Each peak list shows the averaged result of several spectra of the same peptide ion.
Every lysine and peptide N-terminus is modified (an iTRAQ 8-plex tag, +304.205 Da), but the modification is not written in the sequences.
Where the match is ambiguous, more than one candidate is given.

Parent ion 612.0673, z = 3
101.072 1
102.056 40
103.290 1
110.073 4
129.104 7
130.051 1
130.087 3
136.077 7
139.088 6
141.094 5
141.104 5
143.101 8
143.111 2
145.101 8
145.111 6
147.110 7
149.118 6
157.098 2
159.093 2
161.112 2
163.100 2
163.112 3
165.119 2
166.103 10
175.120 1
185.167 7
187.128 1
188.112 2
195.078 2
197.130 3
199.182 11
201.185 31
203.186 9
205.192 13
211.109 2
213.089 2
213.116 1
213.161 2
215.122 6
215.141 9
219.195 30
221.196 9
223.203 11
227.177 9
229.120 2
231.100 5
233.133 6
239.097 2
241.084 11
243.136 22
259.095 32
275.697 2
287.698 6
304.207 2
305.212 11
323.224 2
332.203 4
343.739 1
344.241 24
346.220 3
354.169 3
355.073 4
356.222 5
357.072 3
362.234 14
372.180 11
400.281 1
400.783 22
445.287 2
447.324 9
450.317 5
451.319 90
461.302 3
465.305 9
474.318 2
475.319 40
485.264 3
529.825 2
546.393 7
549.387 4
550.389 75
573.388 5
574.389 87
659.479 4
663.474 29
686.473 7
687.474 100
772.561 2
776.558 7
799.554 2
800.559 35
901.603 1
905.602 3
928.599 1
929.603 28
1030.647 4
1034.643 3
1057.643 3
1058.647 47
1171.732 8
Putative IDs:
* GLVLIEELLVK - 0.99
Chemical formula: C72[13C]14H152N18[15N]2O22 | Calculated mass: 1833.1800 Da | Intensity explained: 69% | From protein: Protein translocase subunit SecA (secA, P10408) | Organism: Escherichia coli | Order not fixed by the main ion series: none
Assignments: Imm-E = 102.056 | int. LV-28 = 185.167 | int. LI-28 = 199.182 | int. LV = 213.161 | int. IE-28 = 215.141 | int. LI = 227.177 | int. EE-28 = 231.100 | int. EE-18 = 241.084 | int. IE = 243.136 | int. EE = 259.095 | y(2)^2 = 275.697 | tag ion = 305.212 | int. IEE-18 = 354.169 | int. LIE = 356.222 | b(1) = 362.234 | int. IEE = 372.180 | a(2) = 447.324 | y(1) = 451.319 | b(2) = 475.319 | int. LIEE = 485.264 | a(3) = 546.393 | y(2) = 550.389 | b(3) = 574.389 | a(4) = 659.479 | y(3) = 663.474 | b(4) = 687.474 | a(5) = 772.561 | y(4) = 776.558 | b(5) = 800.559 | a(6) = 901.603 | y(5) = 905.602 | b(6) = 929.603 | a(7) = 1030.647 | y(6) = 1034.643 | b(7) = 1058.647 | b(8) = 1171.732

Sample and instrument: Derived from Escherichia coli. Acquired with HCD fragmentation.